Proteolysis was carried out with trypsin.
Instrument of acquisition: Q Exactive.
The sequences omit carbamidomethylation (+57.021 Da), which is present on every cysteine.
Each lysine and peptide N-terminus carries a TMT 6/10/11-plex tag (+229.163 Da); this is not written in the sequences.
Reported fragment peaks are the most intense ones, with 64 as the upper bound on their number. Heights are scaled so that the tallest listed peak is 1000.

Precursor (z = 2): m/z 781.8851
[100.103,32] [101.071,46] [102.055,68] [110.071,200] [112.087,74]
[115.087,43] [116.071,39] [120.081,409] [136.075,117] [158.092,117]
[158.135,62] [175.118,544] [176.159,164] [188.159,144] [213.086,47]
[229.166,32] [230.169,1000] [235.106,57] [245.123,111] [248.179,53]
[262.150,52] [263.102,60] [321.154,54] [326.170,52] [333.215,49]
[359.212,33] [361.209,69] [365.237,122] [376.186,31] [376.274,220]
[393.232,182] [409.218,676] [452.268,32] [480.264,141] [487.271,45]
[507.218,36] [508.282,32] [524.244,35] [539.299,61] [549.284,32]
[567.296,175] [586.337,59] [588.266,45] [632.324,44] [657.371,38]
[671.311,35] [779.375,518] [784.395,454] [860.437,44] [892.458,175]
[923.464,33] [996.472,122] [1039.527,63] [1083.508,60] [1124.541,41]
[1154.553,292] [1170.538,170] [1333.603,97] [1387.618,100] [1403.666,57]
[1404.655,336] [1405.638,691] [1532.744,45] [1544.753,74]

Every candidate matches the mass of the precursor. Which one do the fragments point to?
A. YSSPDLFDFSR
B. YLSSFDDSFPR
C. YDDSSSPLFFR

Pick A, YSSPDLFDFSR. The number of matched b and y ions is 16 for A, 3 for B and 3 for C.

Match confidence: 0.99
Fragment ions:
immonium R-NH3	112.087
immonium F	120.081
immonium Y	136.075
y1-NH3	158.092
y1	175.118
internal PD	213.086
tag ion	230.169
internal FS	235.106
y2-NH3	245.123
y2	262.150
internal FD	263.102
internal PDL	326.170
a1	365.237
internal DLF	376.186
b1	393.232
y3	409.218
a2	452.268
b2	480.264
y4-NH3	507.218
y4	524.244
a3	539.299
b3-H2O	549.284
b3	567.296
internal PDLFD	588.266
y5	671.311
b5	779.375
y6	784.395
b6	892.458
y8	996.472
b7	1039.527
y9	1083.508
b8	1154.553
y10	1170.538